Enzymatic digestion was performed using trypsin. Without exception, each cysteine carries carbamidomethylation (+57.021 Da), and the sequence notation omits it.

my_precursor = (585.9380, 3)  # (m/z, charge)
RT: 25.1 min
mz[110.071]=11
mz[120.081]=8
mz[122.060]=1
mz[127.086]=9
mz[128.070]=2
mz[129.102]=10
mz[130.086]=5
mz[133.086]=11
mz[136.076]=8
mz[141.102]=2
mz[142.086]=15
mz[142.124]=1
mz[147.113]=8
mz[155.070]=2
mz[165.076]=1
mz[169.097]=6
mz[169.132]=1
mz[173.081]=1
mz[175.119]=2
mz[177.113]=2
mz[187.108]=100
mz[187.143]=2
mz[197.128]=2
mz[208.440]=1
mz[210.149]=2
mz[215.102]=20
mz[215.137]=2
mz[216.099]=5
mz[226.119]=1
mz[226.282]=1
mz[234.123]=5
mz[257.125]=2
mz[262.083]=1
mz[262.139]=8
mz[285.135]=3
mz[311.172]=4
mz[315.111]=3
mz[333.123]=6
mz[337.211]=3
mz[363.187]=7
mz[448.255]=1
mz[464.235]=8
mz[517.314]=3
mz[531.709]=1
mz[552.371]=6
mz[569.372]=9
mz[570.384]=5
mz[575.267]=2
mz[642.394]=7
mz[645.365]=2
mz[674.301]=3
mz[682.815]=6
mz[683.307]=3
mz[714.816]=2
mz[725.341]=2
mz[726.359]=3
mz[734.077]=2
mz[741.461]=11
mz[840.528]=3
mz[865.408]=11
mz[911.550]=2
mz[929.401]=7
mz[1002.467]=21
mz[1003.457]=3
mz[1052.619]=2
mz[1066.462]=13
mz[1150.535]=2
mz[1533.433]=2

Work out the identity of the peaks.
y1 +K at 147.113, y2 +D at 262.139, y3 +T at 363.187, y4 +T at 464.235, y6 +NF at 725.341, y8 +GM[Oxidation] at 929.401, y9 +H at 1066.462, y12 2+ +TNF at 714.816, b2 +DV at 215.102, y1-H2O at 129.102, y1-NH3 at 130.086, y8-CH4SO at 865.408, y9-CH4SO at 1002.467, y12-CH4SO 2+ at 682.815, a2 at 187.108, LT-CO internal at 187.143, LT-H2O internal at 197.128, LT internal at 215.137, TN internal at 216.099, M[Oxidation]N internal at 262.083, FH internal at 285.135, Imm-H at 110.071, Imm-F at 120.081

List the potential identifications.
DVLTNFHGM[Oxidation]NFTTDK - near certain, 99%

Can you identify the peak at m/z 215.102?
At m/z 215.102: b2, corresponding to the first 2 residues (DV), charge 1+.